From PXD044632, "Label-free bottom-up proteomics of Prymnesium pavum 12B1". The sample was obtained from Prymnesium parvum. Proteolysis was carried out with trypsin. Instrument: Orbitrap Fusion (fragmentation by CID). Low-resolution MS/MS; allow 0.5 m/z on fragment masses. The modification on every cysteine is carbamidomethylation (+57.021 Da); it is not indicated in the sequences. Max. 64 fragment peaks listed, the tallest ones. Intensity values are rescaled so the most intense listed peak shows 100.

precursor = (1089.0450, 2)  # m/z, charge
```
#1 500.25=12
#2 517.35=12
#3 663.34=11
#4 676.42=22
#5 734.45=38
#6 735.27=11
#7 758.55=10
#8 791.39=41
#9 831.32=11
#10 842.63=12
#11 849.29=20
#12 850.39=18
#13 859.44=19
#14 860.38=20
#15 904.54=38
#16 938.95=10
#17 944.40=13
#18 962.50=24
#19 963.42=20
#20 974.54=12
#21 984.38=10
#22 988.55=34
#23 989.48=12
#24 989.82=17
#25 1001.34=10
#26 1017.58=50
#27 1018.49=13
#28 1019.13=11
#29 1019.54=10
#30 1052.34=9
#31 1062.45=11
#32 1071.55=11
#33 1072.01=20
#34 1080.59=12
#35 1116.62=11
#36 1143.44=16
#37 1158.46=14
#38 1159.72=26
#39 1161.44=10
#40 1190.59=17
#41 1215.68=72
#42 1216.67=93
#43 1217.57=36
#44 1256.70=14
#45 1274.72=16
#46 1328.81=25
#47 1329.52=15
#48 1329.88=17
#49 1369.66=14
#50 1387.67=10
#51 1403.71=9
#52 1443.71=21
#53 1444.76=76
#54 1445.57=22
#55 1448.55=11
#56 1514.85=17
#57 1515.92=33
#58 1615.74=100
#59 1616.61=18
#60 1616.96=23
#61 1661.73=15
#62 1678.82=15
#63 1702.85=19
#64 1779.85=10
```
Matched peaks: y4 at 517.35; y6 +QI at 758.55; y7 +T at 859.44; y8 +E at 988.55; y10 +GL at 1158.46; y11 +G at 1215.68; y12 +I at 1328.81; y13 +D at 1443.71; y14 +A at 1514.85; b5 at 500.25; b6 +Y at 663.34; b7 +A at 734.45; b8 +D at 849.29; b9 +I at 962.50; b8-H2O at 831.32; b9-H2O at 944.40; b10-H2O at 1001.34; b7 iso1 at 735.27; y8 iso1 at 989.48
Candidates, best first:
* APTETYADIGGLETQIQEIK, probability 99%
Chemical formula: C95H153N23O35
Monoisotopic mass: 2176.0899 Da
Mass error: -6.7 ppm
Bond coverage: 10 of 19
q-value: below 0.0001
From protein: AAA+ ATPase domain-containing protein (AB1Y20_010176, A0AB34K6P1)
Protein positions: 180-199
Order not fixed by the main ion series: A1-T5, G11-L12, Q15-I16, Q17-K20